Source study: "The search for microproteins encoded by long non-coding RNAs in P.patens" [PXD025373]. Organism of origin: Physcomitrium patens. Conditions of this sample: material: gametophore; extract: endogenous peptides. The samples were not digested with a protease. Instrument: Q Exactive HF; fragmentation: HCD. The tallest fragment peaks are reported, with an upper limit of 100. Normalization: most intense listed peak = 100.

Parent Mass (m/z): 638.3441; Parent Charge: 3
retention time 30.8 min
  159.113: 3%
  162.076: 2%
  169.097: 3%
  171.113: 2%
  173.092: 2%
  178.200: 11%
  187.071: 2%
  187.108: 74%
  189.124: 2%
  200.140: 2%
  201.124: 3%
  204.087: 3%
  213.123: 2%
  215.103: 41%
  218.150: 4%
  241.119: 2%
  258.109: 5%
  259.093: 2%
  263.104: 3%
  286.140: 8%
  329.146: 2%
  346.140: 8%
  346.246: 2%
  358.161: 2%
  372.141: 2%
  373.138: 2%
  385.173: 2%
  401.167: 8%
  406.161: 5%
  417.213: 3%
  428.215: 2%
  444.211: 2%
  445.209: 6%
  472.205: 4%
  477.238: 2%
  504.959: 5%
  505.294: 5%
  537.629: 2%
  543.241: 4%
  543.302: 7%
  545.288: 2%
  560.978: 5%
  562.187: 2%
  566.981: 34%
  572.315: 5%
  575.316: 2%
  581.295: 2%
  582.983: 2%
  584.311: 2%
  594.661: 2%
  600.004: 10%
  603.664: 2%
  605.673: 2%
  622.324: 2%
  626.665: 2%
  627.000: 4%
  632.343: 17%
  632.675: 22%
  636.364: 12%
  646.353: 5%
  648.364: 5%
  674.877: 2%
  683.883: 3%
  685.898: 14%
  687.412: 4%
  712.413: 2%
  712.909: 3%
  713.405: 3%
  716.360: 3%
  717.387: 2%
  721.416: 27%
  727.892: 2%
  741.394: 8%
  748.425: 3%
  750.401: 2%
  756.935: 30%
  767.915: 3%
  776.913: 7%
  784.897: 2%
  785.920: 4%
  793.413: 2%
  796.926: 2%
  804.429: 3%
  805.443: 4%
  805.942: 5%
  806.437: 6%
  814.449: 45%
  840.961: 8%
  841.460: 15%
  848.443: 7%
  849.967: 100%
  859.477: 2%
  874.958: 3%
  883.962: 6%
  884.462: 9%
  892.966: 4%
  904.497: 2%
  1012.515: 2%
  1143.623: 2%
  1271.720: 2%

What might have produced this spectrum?
- DVADAAVKNARDNLNKAK	secure

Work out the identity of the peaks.
y2 (218.150) | y3 (346.246) | y6 (687.412) | y10 (1143.623) | y10^2+ (572.315) | y11 (1271.720) | y11^2+ (636.364) | y12^2+ (685.898) | y13^2+ (721.416) | y14^2+ (756.935) | y15^2+ (814.449) | y15^3+ (543.302) | y16^2+ (849.967) | y16^3+ (566.981) | y17^3+ (600.004) | b2 (215.103) | b3 (286.140) | b4 (401.167) | b5 (472.205) | b6 (543.241) | b16^2+ (848.443) | b17^2+ (883.962) | y2-18 (200.140) | y2-17 (201.124) | y13-18^2+ (712.413) | y13-17^2+ (712.909) | y14-17^2+ (748.425) | y15-18^2+ (805.443) | y15-17^2+ (805.942) | y16-18^2+ (840.961) | y16-17^2+ (841.460) | b17-18^2+ (874.958) | a2 (187.108) | a5 (444.211) | p-18^3+ (632.343) | p-17^3+ (632.675) | int. VA (171.113) | int. AD (187.071) | int. ADA (258.109) | int. ADAA (329.146) | y13-17^2+ 13C (713.405) | y15-17^2+ 13C (806.437) | b17^2+ 13C (884.462)